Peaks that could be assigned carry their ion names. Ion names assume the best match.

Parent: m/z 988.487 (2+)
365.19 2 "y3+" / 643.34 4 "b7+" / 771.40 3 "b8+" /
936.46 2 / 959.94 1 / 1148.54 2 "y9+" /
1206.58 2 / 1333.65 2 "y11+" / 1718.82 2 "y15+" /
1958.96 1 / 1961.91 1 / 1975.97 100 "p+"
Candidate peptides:
#1 GTVTGQVQGPEEK(+86.04)VDAM(+15.99)K, probability 35%
#2 anything else, probability 65%

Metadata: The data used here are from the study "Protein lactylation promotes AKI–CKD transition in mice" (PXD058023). The sample was obtained from Mus musculus. Recorded for this sample: material: kidney. Digested with trypsin. The experiment used timsTOF Pro as its mass spectrometer. Charge deconvolution was applied to those fragments whose charge was readable.